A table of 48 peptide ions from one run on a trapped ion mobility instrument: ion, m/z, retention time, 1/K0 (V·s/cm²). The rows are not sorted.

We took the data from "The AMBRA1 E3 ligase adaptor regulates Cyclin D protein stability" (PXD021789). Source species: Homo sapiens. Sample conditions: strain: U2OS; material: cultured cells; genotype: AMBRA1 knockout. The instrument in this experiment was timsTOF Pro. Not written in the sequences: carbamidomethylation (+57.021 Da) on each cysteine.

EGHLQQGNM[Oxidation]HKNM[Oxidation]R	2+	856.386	16.7	1.077
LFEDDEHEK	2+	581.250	5.3	0.910
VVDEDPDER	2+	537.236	1.9	0.855
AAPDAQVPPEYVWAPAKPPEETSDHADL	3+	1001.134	23.4	1.056
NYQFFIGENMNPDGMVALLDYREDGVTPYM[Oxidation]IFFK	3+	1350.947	41.0	1.215
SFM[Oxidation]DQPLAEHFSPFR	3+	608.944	23.0	0.885
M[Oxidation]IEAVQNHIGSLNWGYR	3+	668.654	21.1	0.873
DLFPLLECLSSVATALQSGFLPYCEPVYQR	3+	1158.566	47.1	1.163
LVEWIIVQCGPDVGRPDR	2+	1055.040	25.0	1.249
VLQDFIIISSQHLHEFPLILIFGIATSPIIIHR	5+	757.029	46.8	1.036
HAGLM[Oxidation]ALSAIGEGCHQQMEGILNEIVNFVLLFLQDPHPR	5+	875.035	47.1	1.089
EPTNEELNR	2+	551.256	3.8	0.866
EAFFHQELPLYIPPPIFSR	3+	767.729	34.5	0.888
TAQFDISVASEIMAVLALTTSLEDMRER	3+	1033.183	47.0	1.241
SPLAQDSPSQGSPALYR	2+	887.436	15.2	1.103
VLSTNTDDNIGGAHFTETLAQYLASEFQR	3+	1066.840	36.1	1.110
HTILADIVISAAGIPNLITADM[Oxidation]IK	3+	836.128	39.6	0.982
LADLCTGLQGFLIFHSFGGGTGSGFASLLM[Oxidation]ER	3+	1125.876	40.1	1.123
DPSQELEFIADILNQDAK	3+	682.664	40.4	0.963
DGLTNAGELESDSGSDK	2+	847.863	12.3	1.071
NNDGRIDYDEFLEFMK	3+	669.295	29.5	0.868
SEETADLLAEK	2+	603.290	13.3	0.915
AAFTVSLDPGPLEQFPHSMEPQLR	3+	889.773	30.1	0.999
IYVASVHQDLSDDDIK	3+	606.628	16.9	0.881
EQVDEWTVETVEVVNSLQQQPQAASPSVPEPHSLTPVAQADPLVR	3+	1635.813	34.4	1.264
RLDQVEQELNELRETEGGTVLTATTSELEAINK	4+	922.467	34.2	1.139
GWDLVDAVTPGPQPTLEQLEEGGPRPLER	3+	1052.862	31.1	1.085
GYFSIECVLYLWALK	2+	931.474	42.7	1.164
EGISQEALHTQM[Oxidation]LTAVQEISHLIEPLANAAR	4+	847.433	37.0	1.060
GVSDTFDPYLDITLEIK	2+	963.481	32.7	1.163
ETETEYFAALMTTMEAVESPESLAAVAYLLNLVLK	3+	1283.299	47.2	1.238
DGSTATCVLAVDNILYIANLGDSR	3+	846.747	37.9	1.064
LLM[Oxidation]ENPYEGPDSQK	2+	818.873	12.8	1.047
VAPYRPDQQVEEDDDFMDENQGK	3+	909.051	17.5	0.993
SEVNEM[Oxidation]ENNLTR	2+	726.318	7.4	0.968
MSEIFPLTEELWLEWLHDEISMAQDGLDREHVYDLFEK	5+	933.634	46.3	1.095
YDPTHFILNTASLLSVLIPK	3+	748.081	46.8	1.009
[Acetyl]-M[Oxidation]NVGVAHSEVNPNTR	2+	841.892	10.8	1.118
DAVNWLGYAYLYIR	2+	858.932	37.1	1.118
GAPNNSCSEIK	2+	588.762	1.1	0.889
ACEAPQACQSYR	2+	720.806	5.4	0.964
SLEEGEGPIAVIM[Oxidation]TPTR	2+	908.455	21.8	1.126
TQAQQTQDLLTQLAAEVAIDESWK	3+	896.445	38.3	1.108
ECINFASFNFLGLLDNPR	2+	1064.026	39.6	1.235
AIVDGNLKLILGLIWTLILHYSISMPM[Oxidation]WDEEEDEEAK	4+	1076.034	47.1	1.026
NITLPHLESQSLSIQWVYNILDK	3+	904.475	38.4	1.016
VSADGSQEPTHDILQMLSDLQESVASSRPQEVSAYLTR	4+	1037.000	39.3	1.027
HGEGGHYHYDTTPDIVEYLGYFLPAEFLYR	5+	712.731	40.2	0.987